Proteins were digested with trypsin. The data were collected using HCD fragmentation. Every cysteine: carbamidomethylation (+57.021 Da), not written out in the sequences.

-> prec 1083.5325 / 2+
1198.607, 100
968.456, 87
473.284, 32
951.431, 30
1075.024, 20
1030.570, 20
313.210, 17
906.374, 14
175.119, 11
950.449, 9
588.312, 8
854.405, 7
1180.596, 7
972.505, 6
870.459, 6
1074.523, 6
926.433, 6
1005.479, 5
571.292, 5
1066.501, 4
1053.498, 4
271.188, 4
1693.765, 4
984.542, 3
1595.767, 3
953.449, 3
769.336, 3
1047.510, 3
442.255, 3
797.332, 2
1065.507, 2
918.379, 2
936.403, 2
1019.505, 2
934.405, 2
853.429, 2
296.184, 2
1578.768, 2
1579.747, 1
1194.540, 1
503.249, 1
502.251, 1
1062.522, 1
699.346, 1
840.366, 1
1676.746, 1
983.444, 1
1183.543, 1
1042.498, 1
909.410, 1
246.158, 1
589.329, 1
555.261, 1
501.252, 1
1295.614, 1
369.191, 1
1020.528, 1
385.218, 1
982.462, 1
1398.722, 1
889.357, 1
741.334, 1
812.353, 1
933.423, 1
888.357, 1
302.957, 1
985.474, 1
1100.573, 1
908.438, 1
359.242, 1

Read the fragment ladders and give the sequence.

The precursor is at m/z 1083.5325, its charge is 2+, and its neutral mass is 2165.050 Da.

y-ion ladder, read starting at the C-terminus, from H2O plus a proton (19.018):
y1 175.119: +156.101 = R
y2 246.158: +71.039 = A
y3 359.242: +113.084 = L/I
y4 473.284: +114.042 = N
y5 588.312: +115.028 = D
y? 972.505: +384.193 = a gap, not read here
y? 1198.607: +226.102 = possibly E + P
y? 1595.767: +397.160 = a gap, not read here
The gap from the last y ion to the whole peptide (MH+) is 570.29, which corresponds to a gap, not read here

In the b series, reading runs from the N-terminus and begins at a proton (1.007):
b2 313.210: +312.203 = a gap consistent with R + R
b3 442.255: +129.045 = E
b4 571.292: +129.037 = E
b? 699.346: +128.054 = possibly Q, or A + G
b? 853.429: +154.083 = possibly G + P
b? 968.456: +115.027 = D
b? 1065.507: +97.051 = P
b? 1194.540: +129.033 = E
b? 1693.765: +499.225 = a gap, not read here

That gives [312.203 Da]EE[128.054 Da][154.083 Da]DPE[384.193 Da]DNLAR; these steps do not settle the rest. I and L are not distinguished.

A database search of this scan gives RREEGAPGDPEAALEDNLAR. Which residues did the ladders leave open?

RR weighs 312.202, for the gap of 312.203.
GA weighs 128.059, for the gap of 128.054.
PG weighs 154.074, for the gap of 154.083.
AALE weighs 384.201, for the gap of 384.193.
Peptide mass: 2165.046 Da (calculated).

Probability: 99%
Fragment ions:
y11	1198.607
b9	968.456
y4	473.284
b9-17	951.431
p-17(2+)	1075.024
b2	313.210
y1	175.119
b9-18	950.449
y5	588.312
y17-17(2+)	854.405
y11-18	1180.596
y9	972.505
p-18(2+)	1074.523
y19(2+)	1005.479
b4	571.292
b16	1693.765
y16	1595.767
b10-18	1047.510
b3	442.255
b10	1065.507
b8	853.429
b2-17	296.184
b15	1578.768
b11	1194.540
b6	699.346
b16-17	1676.746
y2	246.158
y12-18	1295.614
y3	359.242